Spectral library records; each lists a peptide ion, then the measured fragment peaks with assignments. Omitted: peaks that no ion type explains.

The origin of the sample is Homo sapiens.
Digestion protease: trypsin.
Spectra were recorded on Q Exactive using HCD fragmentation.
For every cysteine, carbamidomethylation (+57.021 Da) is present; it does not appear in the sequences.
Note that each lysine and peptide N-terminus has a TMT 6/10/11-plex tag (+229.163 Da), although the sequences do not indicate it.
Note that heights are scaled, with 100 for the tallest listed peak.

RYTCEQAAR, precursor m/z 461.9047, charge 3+
133.043 / 29% = C(cam) immonium
136.076 / 30% = Y immonium
158.092 / 41% = y1-NH3
175.119 / 100% = y1
229.129 / 19% = y2-NH3
230.170 / 34% = tag ion
246.156 / 20% = y2
317.194 / 43% = y3
428.225 / 33% = y4-NH3
445.251 / 52% = y4
456.234 / 49% = precursor-NH3(3+)
470.231 / 55% = b5(2+)
532.309 / 37% = b2-NH3
534.260 / 97% = b6(2+)
569.779 / 21% = b7(2+)
574.293 / 36% = y5
633.355 / 42% = b3-NH3
734.328 / 27% = y6
835.372 / 18% = y7
998.431 / 16% = y8
Est. probability: 0.99

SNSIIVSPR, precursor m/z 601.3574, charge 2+
158.092 / 9% = y1-NH3
175.119 / 24% = y1
230.170 / 100% = tag ion
255.145 / 35% = y2-NH3
272.172 / 18% = y2
289.207 / 6% = a1
317.202 / 11% = b1
342.176 / 15% = y3-NH3
359.204 / 8% = y3
431.244 / 7% = b2
490.281 / 7% = a3
518.277 / 40% = b3
571.357 / 11% = y5
592.354 / 13% = precursor-H2O(2+)
592.847 / 7% = precursor-NH3(2+)
603.367 / 15% = a4
613.351 / 7% = b4-H2O
631.361 / 67% = b4
684.443 / 6% = y6
716.450 / 7% = a5
744.445 / 62% = b5
771.475 / 10% = y7
843.514 / 21% = b6
885.514 / 8% = y8
930.548 / 13% = b7
Est. probability: 0.99

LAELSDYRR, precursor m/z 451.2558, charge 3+
136.076 / 18% = Y immonium
158.093 / 8% = y1-NH3
175.119 / 47% = y1
230.170 / 52% = tag ion
239.132 / 13% = y3-NH3(2+)
247.645 / 100% = y3(2+)
314.194 / 9% = y2-NH3
315.259 / 12% = a1
320.172 / 7% = int(YR)
343.254 / 30% = b1
405.217 / 8% = y6(2+)
414.291 / 36% = b2
477.256 / 18% = y3-NH3
494.283 / 6% = y3
505.255 / 8% = y8(2+)
515.338 / 17% = a3
543.334 / 54% = b3
592.283 / 6% = y4-NH3
656.420 / 9% = b4
679.315 / 15% = y5-NH3
858.477 / 15% = b6
992.484 / 5% = y8-NH3
Est. probability: 0.99

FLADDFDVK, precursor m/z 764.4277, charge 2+
120.081 / 10% = F immonium
230.171 / 100% = tag ion
349.244 / 18% = a1
376.276 / 41% = y1
377.239 / 38% = b1
462.328 / 6% = a2
475.345 / 44% = y2
490.324 / 21% = b2
561.361 / 8% = b3
590.371 / 7% = y3
676.388 / 22% = b4
737.442 / 17% = y4
791.415 / 25% = b5
852.468 / 12% = y5
967.495 / 6% = y6
1038.532 / 9% = y7
1053.511 / 31% = b7
1151.616 / 9% = y8
1152.581 / 5% = b8
Est. probability: 0.99

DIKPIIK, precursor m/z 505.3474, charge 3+
230.170 / 100% = tag ion
345.197 / 34% = b1
376.276 / 47% = y1
408.273 / 16% = b3(2+)
430.286 / 8% = a2
458.280 / 12% = b2
489.360 / 22% = y2
499.347 / 13% = precursor-H2O(3+)
513.340 / 16% = b5(2+)
528.881 / 11% = y5(2+)
569.882 / 9% = b6(2+)
585.423 / 21% = y6(2+)
699.497 / 52% = y4
Est. probability: 0.90
Alternatives: DIKPLLK (0.05)

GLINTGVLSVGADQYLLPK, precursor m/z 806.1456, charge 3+
136.076 / 7% = Y immonium
187.108 / 3% = int(SV)
230.170 / 24% = tag ion
244.093 / 11% = int(DQ)
244.129 / 3% = int(SVG)
343.162 / 3% = int(VGAD)
376.276 / 30% = y1
400.276 / 9% = b2
473.329 / 100% = y2
513.361 / 9% = b3
586.413 / 14% = y3
627.403 / 7% = b4
699.497 / 8% = y4
728.450 / 4% = b5
785.472 / 30% = b6
856.546 / 10% = a7
862.559 / 3% = y5
884.541 / 31% = b7
997.625 / 16% = b8
1066.645 / 10% = b9-H2O
1084.657 / 11% = b9
1165.715 / 4% = b10-H2O
Est. probability: 0.99